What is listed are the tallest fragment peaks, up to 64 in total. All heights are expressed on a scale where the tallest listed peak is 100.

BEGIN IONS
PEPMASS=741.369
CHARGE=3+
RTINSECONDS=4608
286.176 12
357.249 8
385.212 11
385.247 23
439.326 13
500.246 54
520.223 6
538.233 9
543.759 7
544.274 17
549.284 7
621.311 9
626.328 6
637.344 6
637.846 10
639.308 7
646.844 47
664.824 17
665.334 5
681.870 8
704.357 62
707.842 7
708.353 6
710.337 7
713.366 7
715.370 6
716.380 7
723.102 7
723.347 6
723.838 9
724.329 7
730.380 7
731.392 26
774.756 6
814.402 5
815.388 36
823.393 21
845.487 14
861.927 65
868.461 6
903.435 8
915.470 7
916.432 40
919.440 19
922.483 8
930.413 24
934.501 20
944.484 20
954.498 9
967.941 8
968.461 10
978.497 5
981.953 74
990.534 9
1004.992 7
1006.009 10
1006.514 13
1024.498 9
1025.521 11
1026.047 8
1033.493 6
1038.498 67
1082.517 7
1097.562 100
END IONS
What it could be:
1. RLDDVSEDRELYPGWMIK | confident, 99%
Elemental formula: C98H152N26O31S | Cleavages seen: 12 of 17 | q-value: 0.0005 | Neutral mass: 2221.085 Da | Residues the ladder does not order: L2-D3, V5-E7, E10-L11, P13-G14
Labelled peaks: 500.246 is b4, 543.759 is b9++, 646.844 is y10++, 664.824 is b11++, 704.357 is y11++, 731.392 is y6, 815.388 is b7, 823.393 is b14++, 861.927 is y14++, 916.432 is b15++, 919.440 is y15++, 930.413 is b8, 967.941 is y16-H2O++, 981.953 is b16++, 1024.498 is y17-H2O++, 1033.493 is y17++, 1038.498 is b17++

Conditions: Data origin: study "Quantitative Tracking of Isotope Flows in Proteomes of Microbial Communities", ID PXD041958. Experimental condition: organism: acid mine drainage microbial community; material: biofilm; time: time point 0; setting: laboratory bioreactor, 40 °C, aerobic. Protease used: trypsin. These are CID spectra acquired on LTQ Orbitrap Velos.